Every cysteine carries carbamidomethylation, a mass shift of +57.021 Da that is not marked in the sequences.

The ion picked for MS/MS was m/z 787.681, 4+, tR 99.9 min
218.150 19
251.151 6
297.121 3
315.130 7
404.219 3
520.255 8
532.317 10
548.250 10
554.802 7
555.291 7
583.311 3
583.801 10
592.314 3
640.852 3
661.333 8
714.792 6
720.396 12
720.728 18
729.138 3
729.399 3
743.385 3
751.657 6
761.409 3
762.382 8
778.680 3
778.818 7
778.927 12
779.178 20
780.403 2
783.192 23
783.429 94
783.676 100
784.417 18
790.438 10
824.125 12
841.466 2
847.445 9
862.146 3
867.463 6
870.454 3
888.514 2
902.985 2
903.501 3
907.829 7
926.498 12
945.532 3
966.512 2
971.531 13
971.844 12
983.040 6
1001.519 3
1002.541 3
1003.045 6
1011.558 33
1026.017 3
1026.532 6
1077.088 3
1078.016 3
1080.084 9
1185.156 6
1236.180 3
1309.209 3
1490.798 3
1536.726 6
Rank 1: QGELHLTPLHGILQLRPSFSYLDKADAK, probability 90%
PTMs: none; Chemical formula: C143H227N39O41; Monoisotopic mass: 3146.6877 Da; Share of listed intensity explained: 73%; From protein: DNA-directed RNA polymerase III subunit RPC5 (POLR3E, Q9NVU0); Residues: 121-148; Precursor neutral mass: 3146.695 Da
Fragment matches: y2 (218.150); y4 (404.219); y5 (532.317); y16 2+ (926.498); y17 2+ (983.040); y18 2+ (1011.558); y19 2+ (1080.084); y19 3+ (720.396); y21 2+ (1185.156); y21 3+ (790.438); y22 3+ (824.125); b3 (315.130); b11 2+ (592.314); y7-NH3 (743.385); y18-H2O 2+ (1002.541); y18-NH3 2+ (1003.045); b3-H2O (297.121); b5-NH3 (548.250); b6-NH3 (661.333); b7-H2O (761.409); b7-NH3 (762.382); b9-H2O (971.531); b10-H2O 2+ (554.802); b10-NH3 2+ (555.291); b11-H2O 2+ (583.311); b11-NH3 2+ (583.801); prec-H2O 4+ (783.192); prec-NH3 4+ (783.429); LH internal (251.151); y19 3+ 13C (720.728); prec-NH3 4+ 13C (783.676)

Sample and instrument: Taxon: Homo sapiens. The protein sample was treated with trypsin for digestion. Fragment ions were generated by HCD.